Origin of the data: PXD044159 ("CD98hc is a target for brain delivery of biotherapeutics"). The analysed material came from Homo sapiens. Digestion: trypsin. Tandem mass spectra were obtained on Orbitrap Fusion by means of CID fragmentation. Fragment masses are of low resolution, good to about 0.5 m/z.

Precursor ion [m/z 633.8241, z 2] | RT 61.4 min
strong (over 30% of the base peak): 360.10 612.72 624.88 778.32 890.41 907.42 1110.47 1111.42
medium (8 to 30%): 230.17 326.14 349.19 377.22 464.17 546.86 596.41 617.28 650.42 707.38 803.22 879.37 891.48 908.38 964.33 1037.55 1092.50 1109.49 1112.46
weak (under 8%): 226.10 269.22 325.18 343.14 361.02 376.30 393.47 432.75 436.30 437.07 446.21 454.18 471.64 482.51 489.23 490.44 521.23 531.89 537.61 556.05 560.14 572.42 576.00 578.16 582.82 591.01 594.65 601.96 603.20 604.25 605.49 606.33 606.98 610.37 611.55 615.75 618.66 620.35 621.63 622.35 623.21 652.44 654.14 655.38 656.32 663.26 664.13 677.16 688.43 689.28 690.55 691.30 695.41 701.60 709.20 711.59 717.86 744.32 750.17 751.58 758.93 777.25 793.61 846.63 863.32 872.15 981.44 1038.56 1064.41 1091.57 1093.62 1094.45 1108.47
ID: (+229.16)-FSWGAEGQR
Estimated probability: 99%
Theoretical neutral mass: 1265.6356 Da
Mass error: -1.5 ppm
Explained intensity: 53%
Bond coverage: 8 of 8
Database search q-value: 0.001
Source protein: Myelin basic protein (MBP, P02686)
Organism: Homo sapiens
Neutral mass: 1265.634 Da
Order not fixed by the main ion series: none
Interpreted peaks: y3-NH3 343.14, a1 349.19, y3 360.10, y3 M+1 361.02, b1 377.22, a2 436.30, b2-H2O 446.21, b2 464.17, y4 489.23, y6 617.28, a3 622.35, p-H2O++ 624.88, b3 650.42, b4-H2O 689.28, b4 707.38, b5 778.32, y7 803.22, y8 890.41, y8 M+1 891.48, b6 907.42, b6 M+1 908.38, b7 964.33, b8 1092.50, b8 M+1 1093.62